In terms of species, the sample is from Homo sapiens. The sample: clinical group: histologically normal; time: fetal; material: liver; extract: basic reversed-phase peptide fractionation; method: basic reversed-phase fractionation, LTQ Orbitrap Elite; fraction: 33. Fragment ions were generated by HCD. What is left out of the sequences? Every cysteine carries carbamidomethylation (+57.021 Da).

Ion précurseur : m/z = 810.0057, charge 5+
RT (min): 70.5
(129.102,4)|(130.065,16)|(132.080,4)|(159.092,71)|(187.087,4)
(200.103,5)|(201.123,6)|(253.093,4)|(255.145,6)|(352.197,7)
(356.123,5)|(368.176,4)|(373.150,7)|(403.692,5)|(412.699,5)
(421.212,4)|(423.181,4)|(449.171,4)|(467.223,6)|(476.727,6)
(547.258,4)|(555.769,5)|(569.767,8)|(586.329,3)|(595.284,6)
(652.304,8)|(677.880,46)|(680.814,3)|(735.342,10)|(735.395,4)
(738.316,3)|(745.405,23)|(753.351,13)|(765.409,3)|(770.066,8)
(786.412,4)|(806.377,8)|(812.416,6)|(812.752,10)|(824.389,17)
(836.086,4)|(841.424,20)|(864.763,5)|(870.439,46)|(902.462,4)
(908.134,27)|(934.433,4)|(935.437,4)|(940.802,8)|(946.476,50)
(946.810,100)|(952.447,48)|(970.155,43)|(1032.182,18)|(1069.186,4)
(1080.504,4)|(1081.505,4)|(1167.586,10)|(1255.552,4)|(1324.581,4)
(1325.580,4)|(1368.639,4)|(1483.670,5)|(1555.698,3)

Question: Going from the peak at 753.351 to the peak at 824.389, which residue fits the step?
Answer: They sit 71.038 apart, and that matches alanine (A) (residue mass 71.037).

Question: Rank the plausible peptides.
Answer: TLHDQGTAQWADLSSQFYLREEDIGKNRAEVSQPR
Match confidence: 99%
Close rivals: n/a

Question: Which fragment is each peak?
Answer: [(586.329, "y5"), (786.412, "y7"), (677.880, "y12++"), (735.395, "y13++"), (812.416, "y20+++"), (841.424, "y21+++"), (870.439, "y22+++"), (908.134, "y23+++"), (946.476, "y24+++"), (970.155, "y25+++"), (1032.182, "y26+++"), (352.197, "b3"), (467.223, "b4"), (595.284, "b5"), (652.304, "b6"), (753.351, "b7"), (824.389, "b8"), (412.699, "b8++"), (952.447, "b9"), (476.727, "b9++"), (569.767, "b10++"), (1324.581, "b12"), (806.377, "b15++"), (255.145, "y2-NH3"), (735.342, "b7-H2O"), (368.176, "b7-H2O++"), (403.692, "b8-H2O++"), (934.433, "b9-H2O"), (200.103, "int AQ"), (201.123, "int LS"), (253.093, "int HD"), (373.150, "int WAD"), (159.092, "imm. W"), (812.752, "y20+++ isotope"), (935.437, "b9-H2O isotope"), (946.810, "y24+++ isotope"), (1325.580, "b12 isotope")]